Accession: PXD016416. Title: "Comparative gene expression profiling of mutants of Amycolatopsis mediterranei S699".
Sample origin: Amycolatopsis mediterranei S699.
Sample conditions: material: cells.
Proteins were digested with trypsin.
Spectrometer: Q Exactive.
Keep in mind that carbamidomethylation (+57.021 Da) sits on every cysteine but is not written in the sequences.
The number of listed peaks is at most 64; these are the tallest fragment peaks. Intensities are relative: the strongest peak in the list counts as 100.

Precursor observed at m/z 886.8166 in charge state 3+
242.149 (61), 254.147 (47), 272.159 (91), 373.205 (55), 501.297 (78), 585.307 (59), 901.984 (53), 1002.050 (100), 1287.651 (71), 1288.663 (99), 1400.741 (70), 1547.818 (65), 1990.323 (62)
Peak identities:
y3	373.205
y4	501.297
y12	1287.651
y13	1400.741
y14	1547.818
y17^2	901.984
y19^2	1002.050
b3	272.159
y4-H2O^2	242.149
y11-NH3^2	585.307
b3-H2O	254.147
y12+i	1288.663
Proposed peptides:
- SALQNAASIAALFLTTEAVVADKPEK (90%)
Elemental formula: C118H196N30O39; Calculated mass: 2657.4276 Da; Mass error: +0.1 ppm; Backbone bonds with an ion: 8 of 25; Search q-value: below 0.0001; Protein: Chaperonin GroEL (groEL, A0A9R0UDX7); Protein positions: 500-525; Protein's organism: Amycolatopsis mediterranei; Neutral mass: 2657.428 Da; Residues whose order the peaks leave open: S1-L3, Q4-A7, S8-I9, A10-L12, T15-D22, P24-K26